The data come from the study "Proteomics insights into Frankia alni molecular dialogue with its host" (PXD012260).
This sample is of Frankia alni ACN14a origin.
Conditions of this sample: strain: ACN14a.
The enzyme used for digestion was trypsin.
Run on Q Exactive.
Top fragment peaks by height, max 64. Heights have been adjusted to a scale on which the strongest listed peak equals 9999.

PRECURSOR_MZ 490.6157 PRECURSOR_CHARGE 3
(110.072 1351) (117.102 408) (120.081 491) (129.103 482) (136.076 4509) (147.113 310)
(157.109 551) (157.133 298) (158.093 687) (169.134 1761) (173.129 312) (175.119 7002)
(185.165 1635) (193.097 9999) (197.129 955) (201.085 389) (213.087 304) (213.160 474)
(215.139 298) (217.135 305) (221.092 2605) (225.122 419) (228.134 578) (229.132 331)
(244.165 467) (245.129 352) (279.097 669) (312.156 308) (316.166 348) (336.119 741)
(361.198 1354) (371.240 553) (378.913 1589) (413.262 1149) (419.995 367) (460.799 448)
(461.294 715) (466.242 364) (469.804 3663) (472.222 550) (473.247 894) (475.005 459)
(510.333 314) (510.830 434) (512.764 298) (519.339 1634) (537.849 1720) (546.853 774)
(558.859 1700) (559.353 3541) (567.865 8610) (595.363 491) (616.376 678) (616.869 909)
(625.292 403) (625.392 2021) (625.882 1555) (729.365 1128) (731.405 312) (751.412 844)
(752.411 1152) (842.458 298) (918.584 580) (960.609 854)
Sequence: GYDPVLGARPLRR (99%)
Modifications: none; Molecular formula: C65H108N22O17; Monoisotopic mass: 1468.8263 Da; Explained intensity: 67%; Protein: ATP-dependent protease, Hsp 100, part of multi-chaperone system with DnaK, DnaJ, and GrpE (clpB, Q0RB85); Residues: 760-772; Observed mass: 1468.825 Da
Peak identities: 175.119: y1, 413.262: y7^2, 469.804: y8^2, 519.339: y9^2, 567.865: y10^2, 378.913: y10^3, 221.092: b2, 336.119: b3, 157.109: y1-H2O, 158.093: y1-NH3, 461.294: y8-NH3^2, 510.830: y9-NH3^2, 559.353: y10-NH3^2, 616.376: y11-H2O^2, 616.869: y11-NH3^2, 193.097: a2, 169.134: internal-PV-CO, 185.165: internal-VL-CO, 197.129: internal-PV, 213.087: internal-DP, 213.160: internal-VL, 279.097: internal-YD, 312.156: internal-DPV, 136.076: imm(Y)